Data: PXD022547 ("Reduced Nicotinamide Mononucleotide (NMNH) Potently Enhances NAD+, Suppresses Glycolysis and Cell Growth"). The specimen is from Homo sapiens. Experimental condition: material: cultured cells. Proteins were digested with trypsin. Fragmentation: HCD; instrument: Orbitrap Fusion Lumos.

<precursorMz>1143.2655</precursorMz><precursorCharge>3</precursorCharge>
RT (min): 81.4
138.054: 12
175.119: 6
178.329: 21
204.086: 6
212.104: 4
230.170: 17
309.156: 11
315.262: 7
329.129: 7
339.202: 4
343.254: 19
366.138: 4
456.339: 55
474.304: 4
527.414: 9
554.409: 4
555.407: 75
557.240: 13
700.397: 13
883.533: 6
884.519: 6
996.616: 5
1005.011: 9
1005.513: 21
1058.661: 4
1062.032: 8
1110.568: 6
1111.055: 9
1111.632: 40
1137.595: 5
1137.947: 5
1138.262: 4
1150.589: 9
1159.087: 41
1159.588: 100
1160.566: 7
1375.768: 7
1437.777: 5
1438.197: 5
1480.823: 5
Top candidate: (+229.16)-LLVPC(+57.02)ALDPPNPNC(+57.02)YVC(+57.02)ASK(+229.16)PEVTVR [0.99]
Modified residues: a TMT 6/10/11-plex tag on the N-terminus, carbamidomethylation on C5, carbamidomethylation on C14, carbamidomethylation on C17 and a TMT 6/10/11-plex tag on K20
Elemental formula: C145[13C]8H249N37[15N]2O43S3
Calculated mass: 3426.7868 Da
Precursor mass error: -3.5 ppm
Bonds covered: 13 of 25
Protein match: SUMO-activating enzyme subunit 2 (UBA2, Q9UBT2)
Location: 428-453
Precursor neutral mass: 3426.775 Da
Order not shown by the fragments: P4-A6, P12-V16, C17-K20, P21-E22, V23-V25
Annotation: 1159.59 = y18(2+)+i | 555.41 = b3 | 456.34 = b2 | 1159.09 = y18(2+) | 1111.63 = b8 | 1005.51 = y15(2+)+i | 343.25 = b1 | 230.17 = whole tag | 557.24 = internal PC(+57.02)ALD | 700.40 = y6 | 309.16 = internal PPN | 1005.01 = y15(2+) | 527.41 = a3 | 1062.03 = y16(2+) | 315.26 = a1 | 1375.77 = y10 | 329.13 = internal PC(+57.02)A | 1110.57 = y17(2+) | 883.53 = b6 | 175.12 = y1 | 1137.60 = precursor-NH3(3+) | 996.62 = b7 | 474.30 = y4 | 212.10 = internal PN